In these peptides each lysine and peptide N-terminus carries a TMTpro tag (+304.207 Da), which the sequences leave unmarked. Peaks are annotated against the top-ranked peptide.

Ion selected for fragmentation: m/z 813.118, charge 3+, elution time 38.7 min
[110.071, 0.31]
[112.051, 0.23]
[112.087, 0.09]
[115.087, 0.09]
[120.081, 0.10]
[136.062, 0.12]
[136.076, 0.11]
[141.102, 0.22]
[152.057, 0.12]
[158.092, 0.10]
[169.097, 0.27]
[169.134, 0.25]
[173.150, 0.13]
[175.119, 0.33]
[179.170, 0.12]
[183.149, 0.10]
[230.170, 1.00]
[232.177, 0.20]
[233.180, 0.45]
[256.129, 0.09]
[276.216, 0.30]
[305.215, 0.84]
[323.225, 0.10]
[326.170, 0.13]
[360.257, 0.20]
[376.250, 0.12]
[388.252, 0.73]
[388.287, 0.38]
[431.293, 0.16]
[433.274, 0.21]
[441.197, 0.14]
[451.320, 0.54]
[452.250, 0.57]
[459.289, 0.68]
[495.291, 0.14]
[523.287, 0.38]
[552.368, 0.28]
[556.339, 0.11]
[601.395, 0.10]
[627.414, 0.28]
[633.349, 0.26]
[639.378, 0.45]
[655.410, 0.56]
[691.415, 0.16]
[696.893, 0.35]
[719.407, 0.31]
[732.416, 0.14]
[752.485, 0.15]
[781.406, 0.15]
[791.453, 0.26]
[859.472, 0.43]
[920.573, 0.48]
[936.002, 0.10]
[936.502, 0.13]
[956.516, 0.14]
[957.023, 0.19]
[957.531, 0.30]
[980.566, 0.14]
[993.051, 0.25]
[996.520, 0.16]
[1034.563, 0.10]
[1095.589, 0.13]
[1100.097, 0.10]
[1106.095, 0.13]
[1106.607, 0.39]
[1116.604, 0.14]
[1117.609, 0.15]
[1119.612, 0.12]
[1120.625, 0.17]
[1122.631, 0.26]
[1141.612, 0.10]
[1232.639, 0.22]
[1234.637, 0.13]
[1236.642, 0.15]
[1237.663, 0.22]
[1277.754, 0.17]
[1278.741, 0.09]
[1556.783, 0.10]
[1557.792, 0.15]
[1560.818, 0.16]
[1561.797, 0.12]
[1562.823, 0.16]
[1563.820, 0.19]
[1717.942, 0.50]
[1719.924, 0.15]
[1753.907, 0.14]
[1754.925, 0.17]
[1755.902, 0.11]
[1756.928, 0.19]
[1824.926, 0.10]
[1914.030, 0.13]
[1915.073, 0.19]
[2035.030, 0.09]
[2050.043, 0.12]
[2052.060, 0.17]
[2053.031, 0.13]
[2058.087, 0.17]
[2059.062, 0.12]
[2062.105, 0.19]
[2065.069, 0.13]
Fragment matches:
mz,ion
451.320,y1
552.368,y2
752.485,y4
920.573,y6
1277.754,y9
639.378,y9 2+
696.893,y10 2+
1717.942,y13
859.472,y13 2+
957.531,y15 2+
993.051,y16 2+
452.250,b1
523.287,b2
719.407,b4
459.289,b2-CH4SO
556.339,b3-CH4SO
655.410,b4-CH4SO
495.291,a2
691.415,a4
791.453,prec-CH4SO 3+
256.129,internal-PAS
326.170,internal-PLD
441.197,internal-PLDD
112.087,imm R-NH3
305.215,whole tag
Putative IDs:
- M[Oxidation]APVPLDDSNRPASLTK selected as M+1 (confidence 0.90)
Formula: C93[13C]14H180N24[15N]4O33S
Calculated monoisotopic mass: 2435.3339 Da
Explained intensity: 37%
Cleavages seen: 9 of 16
Measured neutral mass: 2436.332 Da (M+1 peak)

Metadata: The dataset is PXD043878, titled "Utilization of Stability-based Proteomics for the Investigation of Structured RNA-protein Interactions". organism=Homo sapiens. Protein digestion was performed with trypsin. Acquisition details: instrument Orbitrap Exploris 480, fragmentation HCD.